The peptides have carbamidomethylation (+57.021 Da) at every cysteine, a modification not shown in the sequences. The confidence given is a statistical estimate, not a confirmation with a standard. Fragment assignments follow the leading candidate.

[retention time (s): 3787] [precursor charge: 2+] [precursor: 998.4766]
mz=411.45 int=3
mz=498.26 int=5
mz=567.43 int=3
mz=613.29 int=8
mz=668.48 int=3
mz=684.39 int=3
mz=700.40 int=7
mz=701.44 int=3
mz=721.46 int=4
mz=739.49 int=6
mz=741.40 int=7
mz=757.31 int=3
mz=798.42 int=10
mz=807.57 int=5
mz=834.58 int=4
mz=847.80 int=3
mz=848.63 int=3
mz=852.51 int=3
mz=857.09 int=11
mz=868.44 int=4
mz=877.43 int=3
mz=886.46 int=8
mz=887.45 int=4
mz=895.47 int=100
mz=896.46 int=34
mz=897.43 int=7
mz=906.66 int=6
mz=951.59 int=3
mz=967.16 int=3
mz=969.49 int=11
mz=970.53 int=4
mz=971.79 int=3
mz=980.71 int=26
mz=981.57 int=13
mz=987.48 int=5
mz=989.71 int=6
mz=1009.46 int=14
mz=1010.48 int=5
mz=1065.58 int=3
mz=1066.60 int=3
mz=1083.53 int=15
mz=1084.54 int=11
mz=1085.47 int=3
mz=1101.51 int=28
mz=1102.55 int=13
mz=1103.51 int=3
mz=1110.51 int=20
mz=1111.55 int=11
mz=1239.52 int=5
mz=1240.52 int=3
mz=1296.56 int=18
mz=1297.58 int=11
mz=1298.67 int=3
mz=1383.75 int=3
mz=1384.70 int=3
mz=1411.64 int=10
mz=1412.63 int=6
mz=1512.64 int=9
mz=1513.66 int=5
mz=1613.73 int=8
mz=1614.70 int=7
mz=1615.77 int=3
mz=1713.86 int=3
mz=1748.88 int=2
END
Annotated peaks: [(895.47, "y9"), (896.46, "y9 13C"), (1101.51, "b11"), (1110.51, "y11"), (1296.56, "y13"), (1083.53, "b11-H2O"), (1009.46, "y10"), (1102.55, "b11 13C"), (1111.55, "y11 13C"), (1297.58, "y13 13C"), (857.09, "y17 2+"), (969.49, "b10-H2O"), (1411.64, "y14"), (798.42, "y8"), (1512.64, "y15"), (1613.73, "y16"), (613.29, "y5"), (886.46, "b9"), (1614.70, "y16 13C"), (700.40, "b7"), (741.40, "y7"), (1412.63, "y14 13C"), (906.66, "y18 2+"), (739.49, "b8-H2O"), (1513.66, "y15 13C"), (1010.48, "y10 13C"), (498.26, "y4"), (987.48, "b10"), (1239.52, "y12"), (807.57, "y16 2+"), (868.44, "b9-H2O"), (887.45, "b9 13C"), (684.39, "y6"), (877.43, "y9-H2O"), (1383.75, "b15"), (1240.52, "y12 13C"), (701.44, "b7 13C"), (1384.70, "b15 13C"), (567.43, "b6-H2O"), (1748.88, "b18")]
Candidate: IAVVTTDGETNPGGADSYTK
Match probability: 99%
Also possible: nothing close
Mods: none
Chemical formula: C84H134N22O34
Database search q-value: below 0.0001

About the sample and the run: Sample: Magallana gigas. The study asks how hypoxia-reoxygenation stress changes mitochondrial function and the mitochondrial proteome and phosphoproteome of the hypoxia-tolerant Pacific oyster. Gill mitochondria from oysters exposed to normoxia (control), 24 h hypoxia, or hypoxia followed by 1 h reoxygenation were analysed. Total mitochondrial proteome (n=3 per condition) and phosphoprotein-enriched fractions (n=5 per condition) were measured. Experimental condition: material: gill mitochondria; extract: phosphoprotein-enriched mitochondrial proteins. Digestion was done with trypsin. The experiment used CID for fragmentation. Expect fragment mass errors of up to 0.5 m/z.